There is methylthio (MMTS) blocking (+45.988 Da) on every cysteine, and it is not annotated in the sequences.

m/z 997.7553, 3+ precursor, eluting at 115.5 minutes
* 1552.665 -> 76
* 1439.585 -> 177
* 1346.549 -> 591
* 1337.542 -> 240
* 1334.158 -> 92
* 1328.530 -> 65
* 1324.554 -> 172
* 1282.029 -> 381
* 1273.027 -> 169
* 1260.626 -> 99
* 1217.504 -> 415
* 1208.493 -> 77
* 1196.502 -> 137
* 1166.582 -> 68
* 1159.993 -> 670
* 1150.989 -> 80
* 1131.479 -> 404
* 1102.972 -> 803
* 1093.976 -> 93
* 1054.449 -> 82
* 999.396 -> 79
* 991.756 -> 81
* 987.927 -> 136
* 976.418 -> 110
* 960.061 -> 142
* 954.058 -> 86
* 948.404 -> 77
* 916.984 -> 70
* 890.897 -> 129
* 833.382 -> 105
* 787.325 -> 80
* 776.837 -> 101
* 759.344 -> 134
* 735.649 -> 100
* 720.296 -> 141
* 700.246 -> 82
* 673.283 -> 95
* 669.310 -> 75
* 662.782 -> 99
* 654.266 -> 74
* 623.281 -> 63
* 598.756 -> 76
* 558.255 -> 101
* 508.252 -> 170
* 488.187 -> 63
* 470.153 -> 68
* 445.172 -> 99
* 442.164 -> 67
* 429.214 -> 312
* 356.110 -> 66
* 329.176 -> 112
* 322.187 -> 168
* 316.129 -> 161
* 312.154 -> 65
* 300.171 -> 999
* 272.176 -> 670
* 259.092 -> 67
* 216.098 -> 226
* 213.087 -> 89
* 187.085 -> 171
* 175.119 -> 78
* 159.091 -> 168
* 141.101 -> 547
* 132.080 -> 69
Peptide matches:
- LWEEDGGPDPDDLLDQGYTDHN[+0.9840]GEFR	95%
Molecular formula: C129H179N33O50
Mass error: -1.3 ppm
Backbone bonds with an ion: 21 of 25
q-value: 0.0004
Stretches of unproven order: G17-Y18, T19-H21, G23-E24
Identified fragments:
175.119 → y1
322.187 → y2
508.252 → y4
623.281 → y5
976.418 → y8
1196.502 → y10
598.756 → y10++
1324.554 → y11
662.782 → y11++
720.296 → y12++
776.837 → y13++
833.382 → y14++
890.897 → y15++
948.404 → y16++
1054.449 → y18++
1102.972 → y19++
1131.479 → y20++
1159.993 → y21++
1217.504 → y22++
1282.029 → y23++
1346.549 → y24++
960.061 → y25+++
300.171 → b2
429.214 → b3
558.255 → b4
673.283 → b5
787.325 → b7
999.396 → b9
1439.585 → b13
1552.665 → b14
654.266 → y11-NH3++
987.927 → y17-H2O++
1093.976 → y19-H2O++
1150.989 → y21-H2O++
1208.493 → y22-H2O++
1273.027 → y23-H2O++
1337.542 → y24-H2O++
272.176 → a2
991.756 → precursor-H2O+++
213.087 → int PD
259.092 → int EE
316.129 → int WE
445.172 → int WEE
669.310 → int PDDLLD
159.091 → Imm-W

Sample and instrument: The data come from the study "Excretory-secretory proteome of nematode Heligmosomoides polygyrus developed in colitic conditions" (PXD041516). The sample material stems from Heligmosomoides polygyrus bakeri. L4 larvae collected 6 days post infection, cultured in vitro by sex; excretory-secretory proteins trypsin digested; LC-MS/MS on LTQ Orbitrap Elite (HCD); Mascot search against NCBInr Nematoda. Sample conditions: material: excretory-secretory products; time: L4 stage (6 days post infection). Cleavage enzyme: trypsin. The mass spectrometer was LTQ Orbitrap Elite.